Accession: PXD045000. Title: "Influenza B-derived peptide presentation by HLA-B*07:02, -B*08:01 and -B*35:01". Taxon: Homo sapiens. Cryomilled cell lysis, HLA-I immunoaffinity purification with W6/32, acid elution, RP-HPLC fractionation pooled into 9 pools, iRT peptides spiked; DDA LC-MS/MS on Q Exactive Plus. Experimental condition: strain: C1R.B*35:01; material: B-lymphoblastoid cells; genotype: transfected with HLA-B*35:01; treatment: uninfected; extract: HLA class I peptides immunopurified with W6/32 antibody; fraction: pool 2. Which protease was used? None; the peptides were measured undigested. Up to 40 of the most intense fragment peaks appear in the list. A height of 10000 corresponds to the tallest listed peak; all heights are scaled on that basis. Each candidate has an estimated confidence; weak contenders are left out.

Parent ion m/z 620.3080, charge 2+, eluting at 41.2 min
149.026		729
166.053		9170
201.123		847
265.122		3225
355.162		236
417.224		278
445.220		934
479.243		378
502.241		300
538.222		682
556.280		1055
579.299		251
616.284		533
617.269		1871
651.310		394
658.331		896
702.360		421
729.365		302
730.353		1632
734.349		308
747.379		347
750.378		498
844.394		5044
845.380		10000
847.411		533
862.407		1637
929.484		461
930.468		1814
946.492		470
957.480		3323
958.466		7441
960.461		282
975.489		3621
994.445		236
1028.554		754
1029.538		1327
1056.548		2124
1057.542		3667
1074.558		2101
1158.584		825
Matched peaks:
mz,ion
166.053,y1
265.122,y2
556.280,y10 2+
747.379,b7
862.407,b8
975.489,b9
1074.558,b10
201.123,y2-CH4SO
445.220,b4-NH3
502.241,b5-NH3
616.284,b6-H2O
617.269,b6-NH3
729.365,b7-H2O
730.353,b7-NH3
844.394,b8-H2O
845.380,b8-NH3
957.480,b9-H2O
958.466,b9-NH3
479.243,b9-H2O 2+
1056.548,b10-H2O
Possible peptides:
1) QPVHGDLDLVM[Oxidation] (prob. 70%)
2) QPVHGDIDLVM[Oxidation] (prob. 30%)